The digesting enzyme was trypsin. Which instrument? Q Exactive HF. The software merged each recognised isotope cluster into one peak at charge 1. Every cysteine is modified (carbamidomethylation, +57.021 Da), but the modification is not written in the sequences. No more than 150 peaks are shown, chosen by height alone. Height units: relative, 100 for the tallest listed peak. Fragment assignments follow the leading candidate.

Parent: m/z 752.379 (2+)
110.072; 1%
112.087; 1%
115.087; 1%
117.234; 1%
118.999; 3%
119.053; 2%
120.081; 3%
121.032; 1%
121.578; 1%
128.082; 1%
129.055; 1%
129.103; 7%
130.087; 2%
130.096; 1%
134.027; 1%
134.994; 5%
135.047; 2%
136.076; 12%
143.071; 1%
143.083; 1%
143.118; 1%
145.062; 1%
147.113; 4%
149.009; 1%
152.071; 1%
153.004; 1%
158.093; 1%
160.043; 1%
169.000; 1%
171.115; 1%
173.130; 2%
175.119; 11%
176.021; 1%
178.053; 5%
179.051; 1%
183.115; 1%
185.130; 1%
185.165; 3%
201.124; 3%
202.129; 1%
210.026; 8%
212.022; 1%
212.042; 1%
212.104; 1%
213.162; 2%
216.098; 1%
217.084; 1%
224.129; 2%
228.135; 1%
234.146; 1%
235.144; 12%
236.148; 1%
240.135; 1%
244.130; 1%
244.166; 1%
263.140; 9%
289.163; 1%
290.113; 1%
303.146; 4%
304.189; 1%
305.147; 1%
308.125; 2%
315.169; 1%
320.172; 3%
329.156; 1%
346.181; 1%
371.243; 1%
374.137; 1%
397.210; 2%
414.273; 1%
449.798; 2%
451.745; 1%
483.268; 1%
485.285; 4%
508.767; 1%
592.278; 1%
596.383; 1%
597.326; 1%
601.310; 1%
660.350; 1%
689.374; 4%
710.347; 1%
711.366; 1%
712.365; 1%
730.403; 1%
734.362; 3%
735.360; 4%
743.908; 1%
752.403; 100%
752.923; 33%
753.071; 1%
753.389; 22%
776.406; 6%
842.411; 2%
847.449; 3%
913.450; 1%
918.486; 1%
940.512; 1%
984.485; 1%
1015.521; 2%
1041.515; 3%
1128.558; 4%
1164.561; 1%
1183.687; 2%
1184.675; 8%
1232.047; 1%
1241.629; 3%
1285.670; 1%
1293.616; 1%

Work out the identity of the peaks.
  147.113 y1
  234.146 y2
  397.210 y3
  597.326 y5
  711.366 y6
  842.411 y7
  913.450 y8
  984.485 y9
  1041.515 y10
  1241.629 y12
  263.140 b2
  129.103 y1-H2O
  130.087 y1-NH3
  235.144 a2
  216.098 internal SGA
  315.169 internal NTV
  136.076 immonium Y
  236.148 a2 13C

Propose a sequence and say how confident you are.
YVLSGAAMNTVYSK (confidence 99%)